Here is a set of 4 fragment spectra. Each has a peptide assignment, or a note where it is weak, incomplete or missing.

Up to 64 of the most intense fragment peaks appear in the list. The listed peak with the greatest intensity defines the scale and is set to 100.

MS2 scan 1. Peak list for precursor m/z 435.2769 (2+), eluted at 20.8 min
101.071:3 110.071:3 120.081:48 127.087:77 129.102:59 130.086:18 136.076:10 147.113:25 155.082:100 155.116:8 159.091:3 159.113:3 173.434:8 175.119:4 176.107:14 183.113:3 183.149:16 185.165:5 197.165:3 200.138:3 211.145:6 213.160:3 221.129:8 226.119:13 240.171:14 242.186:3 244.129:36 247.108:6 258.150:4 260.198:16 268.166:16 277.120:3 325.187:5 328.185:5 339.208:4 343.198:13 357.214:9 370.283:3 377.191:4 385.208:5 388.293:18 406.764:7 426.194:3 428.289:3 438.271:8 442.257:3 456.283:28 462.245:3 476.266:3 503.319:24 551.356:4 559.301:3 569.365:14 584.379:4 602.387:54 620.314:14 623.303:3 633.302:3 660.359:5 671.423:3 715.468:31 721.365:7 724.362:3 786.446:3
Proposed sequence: GPIVDKIK
Match confidence: secure, 99%
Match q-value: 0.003
Protein match: Metallo-beta-lactamase domain protein (HMPREF0397_1186, D5RDA1)
Species: Fusobacterium nucleatum
Neutral mass: 868.539 Da
Fragment ions: b2 at 155.082, a2 at 127.087, y1-H2O at 129.102, y5 at 602.387, int(DK) at 244.129, y6 at 715.468, int(IVDK) at 456.283, y1 at 147.113, y4 at 503.319, y1-NH3 at 130.086, y3 at 388.293, int(PI-CO) at 183.149, b3 at 268.166, y2 at 260.198, a3 at 240.171, int(VDK) at 343.198, int(DKI) at 357.214, y7²⁺ at 406.764, int(PI) at 211.145, int(IV-CO) at 185.165, int(IVD) at 328.185, y5-H2O at 584.379, y2-H2O at 242.186, y3-H2O at 370.283, int(IV) at 213.160

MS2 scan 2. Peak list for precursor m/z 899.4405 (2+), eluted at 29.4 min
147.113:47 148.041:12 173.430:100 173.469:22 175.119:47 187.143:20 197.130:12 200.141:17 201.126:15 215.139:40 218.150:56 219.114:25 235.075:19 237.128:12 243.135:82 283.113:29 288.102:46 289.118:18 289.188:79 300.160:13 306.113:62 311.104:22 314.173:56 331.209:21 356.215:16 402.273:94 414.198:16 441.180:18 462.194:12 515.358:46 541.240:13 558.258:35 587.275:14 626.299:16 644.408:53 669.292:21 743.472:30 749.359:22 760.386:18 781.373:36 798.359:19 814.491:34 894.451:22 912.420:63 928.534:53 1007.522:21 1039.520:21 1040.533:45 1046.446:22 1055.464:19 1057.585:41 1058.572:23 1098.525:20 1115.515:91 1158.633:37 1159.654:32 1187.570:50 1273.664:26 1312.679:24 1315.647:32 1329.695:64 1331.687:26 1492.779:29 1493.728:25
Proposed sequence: ASM[+15.9949]YGNTENAVEILAAK
Match confidence: secure, 99%
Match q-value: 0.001
Protein match: Metallo-beta-lactamase domain protein (HMPREF0397_1186, D5RDA1)
Species: Fusobacterium nucleatum
Neutral mass: 1796.866 Da
Fragment ions: y4 at 402.273, y3 at 289.188, y13 at 1329.695, b3 at 306.113, y2 at 218.150, y6 at 644.408, y9 at 928.534, y1 at 147.113, b3-H2O at 288.102, y5 at 515.358, y10 at 1057.585, y11 at 1158.633, y8 at 814.491, y7 at 743.472, y14 at 1492.779, y13-NH3 at 1312.679, y2-H2O at 200.141, int(ENAV) at 414.198, y2-NH3 at 201.126

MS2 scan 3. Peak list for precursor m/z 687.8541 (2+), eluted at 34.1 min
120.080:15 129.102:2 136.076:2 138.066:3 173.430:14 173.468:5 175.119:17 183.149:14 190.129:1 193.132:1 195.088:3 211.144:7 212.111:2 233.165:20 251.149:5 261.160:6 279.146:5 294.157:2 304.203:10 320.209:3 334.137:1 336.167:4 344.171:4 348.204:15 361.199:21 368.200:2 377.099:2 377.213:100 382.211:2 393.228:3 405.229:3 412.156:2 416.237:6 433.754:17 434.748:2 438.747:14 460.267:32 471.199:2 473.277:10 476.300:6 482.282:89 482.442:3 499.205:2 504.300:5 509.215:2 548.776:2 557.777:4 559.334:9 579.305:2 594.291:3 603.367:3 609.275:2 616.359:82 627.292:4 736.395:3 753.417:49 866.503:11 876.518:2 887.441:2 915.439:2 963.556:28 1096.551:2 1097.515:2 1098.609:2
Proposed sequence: FIC[+47.9847]PLHGVVWR
Match confidence: probable, 90%
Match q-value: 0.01
Protein match: Metallo-beta-lactamase domain protein (HMPREF0397_1186, D5RDA1)
Species: Fusobacterium nucleatum
Neutral mass: 1373.694 Da
Fragment ions: y6²⁺ at 377.213, y8²⁺ at 482.282, y5 at 616.359, y6 at 753.417, y3 at 460.267, y8 at 963.556, y2 at 361.199, a2 at 233.165, y1 at 175.119, y7²⁺ at 433.754, imm F at 120.080, int(PLH) at 348.204, int(PL-CO) at 183.149, y7 at 866.503, y4 at 559.334, int(PL) at 211.144, b2 at 261.160, int(LH) at 251.149, y2-NH3 at 344.171, y9²⁺ at 557.777, int(PLHGVV) at 603.367, y6-NH3 at 736.395, int(PLHG) at 405.229, int(HGVV) at 393.228, int(HG) at 195.088, y9-NH3 at 1097.515, b3 at 412.156, a8 at 887.441, int(HGV) at 294.157, b8 at 915.439

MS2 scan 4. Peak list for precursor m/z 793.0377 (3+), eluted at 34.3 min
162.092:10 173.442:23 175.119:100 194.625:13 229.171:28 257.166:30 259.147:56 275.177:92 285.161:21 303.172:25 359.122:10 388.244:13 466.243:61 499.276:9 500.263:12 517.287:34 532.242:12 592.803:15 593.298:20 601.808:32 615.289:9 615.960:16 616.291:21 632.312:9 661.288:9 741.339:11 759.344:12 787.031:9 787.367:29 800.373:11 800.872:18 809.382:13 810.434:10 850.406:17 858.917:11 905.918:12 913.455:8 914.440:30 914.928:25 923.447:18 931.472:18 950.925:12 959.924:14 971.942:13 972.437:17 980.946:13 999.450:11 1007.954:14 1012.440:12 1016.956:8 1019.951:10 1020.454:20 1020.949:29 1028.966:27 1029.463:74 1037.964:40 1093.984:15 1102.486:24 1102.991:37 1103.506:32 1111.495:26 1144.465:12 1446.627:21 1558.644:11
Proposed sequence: [+42.0106]-LFNDEVNWDRDWLDEGRR
Match confidence: favoured, 75%
Neutral mass: 2376.091 Da
Fragment ions: y1 at 175.119, a2 at 275.177, y7²⁺ at 466.243, y4²⁺ at 259.147, y16²⁺ at 1037.964, y17-NH3²⁺ at 1102.991, y4 at 517.287, y9²⁺ at 601.808, y7-NH3 at 914.440, parent-NH3³⁺ at 787.367, y16-H2O²⁺ at 1028.966, y17²⁺ at 1111.495, b2 at 303.172, y14-NH3²⁺ at 914.928, b2-H2O at 285.161, b11 at 1446.627, y9-NH3²⁺ at 593.298, y7 at 931.472, y12-NH3²⁺ at 800.872, y14²⁺ at 923.447, y13-NH3²⁺ at 850.406, y15-NH3²⁺ at 972.437, y9-H2O²⁺ at 592.803, y15²⁺ at 980.946, y12²⁺ at 809.382, y3²⁺ at 194.625, y3 at 388.244, y15-H2O²⁺ at 971.942, b4 at 532.242, y4-NH3 at 500.263, y17³⁺ at 741.339, y13²⁺ at 858.917, y12-H2O²⁺ at 800.373, int(NDE) at 359.122, y5 at 632.312, b5 at 661.288, y4-H2O at 499.276, parent-H2O³⁺ at 787.031, y5-NH3 at 615.289, y7-H2O at 913.455

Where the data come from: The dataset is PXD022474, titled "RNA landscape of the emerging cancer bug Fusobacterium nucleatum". The sample was sourced from Fusobacterium nucleatum subsp. nucleatum ATCC 23726. The study maps the RNA landscape of Fusobacterium nucleatum and tests the regulatory sRNA FoxI by proteomics. Total protein or outer membrane fractions were analysed from bacteria carrying an empty vector, a FoxI overexpression plasmid, or a plasmid expressing the mutant FoxI-3C, with a gel region of interest analysed. Protease used: trypsin. For these measurements the instrument was Orbitrap Fusion and fragmentation was done by HCD.